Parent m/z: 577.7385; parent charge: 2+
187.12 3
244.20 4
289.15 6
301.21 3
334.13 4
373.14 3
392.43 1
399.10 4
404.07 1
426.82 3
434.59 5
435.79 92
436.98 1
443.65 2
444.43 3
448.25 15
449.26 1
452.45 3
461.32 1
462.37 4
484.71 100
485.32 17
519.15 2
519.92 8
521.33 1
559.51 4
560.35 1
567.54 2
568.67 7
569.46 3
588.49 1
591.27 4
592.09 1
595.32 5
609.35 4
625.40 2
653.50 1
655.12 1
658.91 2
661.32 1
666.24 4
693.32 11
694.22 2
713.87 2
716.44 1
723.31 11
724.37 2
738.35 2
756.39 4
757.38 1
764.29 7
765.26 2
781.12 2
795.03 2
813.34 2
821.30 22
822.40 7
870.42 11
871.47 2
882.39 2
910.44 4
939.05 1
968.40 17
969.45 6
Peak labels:
399.10  y3
693.32  y5
764.29  y6
821.30  y7
968.40  y8
484.71  y8^2
187.12  b2
334.13  b3
462.37  b5
609.35  b6
756.39  b7
813.34  b8
244.20  y2-98
301.21  y3-98
448.25  y4-98
595.32  y5-98
666.24  y6-98
723.31  y7-98
870.42  y8-98
435.79  y8-98^2
373.14  b4-18
591.27  b6-18
738.35  b7-18
882.39  b9-98
449.26  y4-98 M+1
592.09  b6-18 M+1
694.22  y5 M+1
724.37  y7-98 M+1
757.38  b7 M+1
765.26  y6 M+1
822.40  y7 M+1
871.47  y8-98 M+1
Best candidate: SVFGAM(ox)FGS(ph)R
Certainty: very strong, 99%
Molecular formula: C47H72N13O17PS
Precursor mass error: -0.3 ppm
Share of listed intensity explained: 79%
Measured neutral mass: 1153.462 Da
Order taken from the database: S1-V2, S9-R10

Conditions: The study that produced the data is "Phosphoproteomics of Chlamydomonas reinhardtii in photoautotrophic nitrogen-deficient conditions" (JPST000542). Experimental condition: organism: Chlamydomonas reinhardtii; material: cells; genotype: wild type; medium: photoautotrophic, nitrogen-deficient, air with 5% CO2. Proteolysis: trypsin. The instrument used was LTQ Orbitrap. Low-resolution MS/MS; allow 0.5 m/z on fragment masses.